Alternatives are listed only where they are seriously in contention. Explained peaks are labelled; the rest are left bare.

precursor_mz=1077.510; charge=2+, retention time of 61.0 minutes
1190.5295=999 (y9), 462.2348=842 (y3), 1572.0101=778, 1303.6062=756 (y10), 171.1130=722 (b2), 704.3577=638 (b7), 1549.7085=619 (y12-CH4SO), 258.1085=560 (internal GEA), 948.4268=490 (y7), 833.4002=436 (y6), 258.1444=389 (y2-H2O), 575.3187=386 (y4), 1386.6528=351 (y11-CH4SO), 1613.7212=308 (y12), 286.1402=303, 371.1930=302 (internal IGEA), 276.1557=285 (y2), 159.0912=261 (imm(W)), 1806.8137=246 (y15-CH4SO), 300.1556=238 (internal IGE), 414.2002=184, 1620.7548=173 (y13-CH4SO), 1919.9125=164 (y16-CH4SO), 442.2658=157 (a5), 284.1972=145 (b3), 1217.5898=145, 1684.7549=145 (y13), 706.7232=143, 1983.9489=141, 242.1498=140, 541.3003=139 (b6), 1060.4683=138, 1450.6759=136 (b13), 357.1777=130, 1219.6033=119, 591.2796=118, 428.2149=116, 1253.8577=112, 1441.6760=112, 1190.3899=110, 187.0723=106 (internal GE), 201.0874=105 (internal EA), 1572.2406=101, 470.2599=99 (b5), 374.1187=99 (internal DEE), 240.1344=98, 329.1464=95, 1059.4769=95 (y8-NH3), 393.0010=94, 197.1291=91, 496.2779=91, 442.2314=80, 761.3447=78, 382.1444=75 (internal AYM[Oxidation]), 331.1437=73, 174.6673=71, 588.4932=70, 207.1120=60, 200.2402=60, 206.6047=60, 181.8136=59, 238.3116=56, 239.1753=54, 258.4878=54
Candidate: AVIGEAYM[Oxidation]LNQDEELWEK (confident)
PTMs: oxidation on M8
Explained intensity: 72%
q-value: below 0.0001
Precursor neutral mass: 2153.005 Da
Residues whose order the peaks leave open: A1-V2, G4-E5, N10-Q11, E17-K18

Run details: Sample: Schistosoma mansoni. Experimental condition: material: esophageal fragment; time: adult, 45 days after mouse infection. Cleavage enzyme: trypsin.